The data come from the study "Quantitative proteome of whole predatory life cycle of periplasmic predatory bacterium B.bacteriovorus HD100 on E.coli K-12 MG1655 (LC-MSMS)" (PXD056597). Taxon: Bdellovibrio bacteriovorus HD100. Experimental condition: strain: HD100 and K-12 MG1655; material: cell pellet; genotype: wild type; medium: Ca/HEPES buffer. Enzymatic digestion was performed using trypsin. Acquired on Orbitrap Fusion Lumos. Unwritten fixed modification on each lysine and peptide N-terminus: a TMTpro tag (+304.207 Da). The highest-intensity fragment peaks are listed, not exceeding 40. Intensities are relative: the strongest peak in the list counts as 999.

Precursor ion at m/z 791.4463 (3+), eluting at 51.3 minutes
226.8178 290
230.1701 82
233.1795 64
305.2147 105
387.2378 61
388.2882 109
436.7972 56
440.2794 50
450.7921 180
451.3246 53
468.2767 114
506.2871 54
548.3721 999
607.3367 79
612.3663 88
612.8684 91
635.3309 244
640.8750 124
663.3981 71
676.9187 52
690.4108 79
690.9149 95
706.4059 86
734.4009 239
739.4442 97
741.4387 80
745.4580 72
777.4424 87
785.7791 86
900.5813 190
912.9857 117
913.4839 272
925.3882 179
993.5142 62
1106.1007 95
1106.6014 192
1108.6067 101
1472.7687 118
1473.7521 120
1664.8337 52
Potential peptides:
* YKPPEGVTDNDPK - 99%
Modified residues: only the fixed ones
Molecular formula: C88[13C]21H173N19[15N]6O32
Bond coverage: 8 of 12
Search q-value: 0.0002
Organism: Bdellovibrio bacteriovorus
Observed mass: 2371.317 Da
Residues whose order the peaks leave open: P3-E5, T8-D9, P12-K13
Assignments: tag ion = 305.2147 | a1 = 440.2794 | b2++ = 450.7921 | b1 = 468.2767 | y2 = 548.3721 | b5++ = 612.3663 | b5++ isotope = 612.8684 | b6++ = 640.8750 | y3 = 663.3981 | b7++ = 690.4108 | b7++ isotope = 690.9149 | y4 = 777.4424 | b2 = 900.5813 | b11++ = 912.9857 | y6 = 993.5142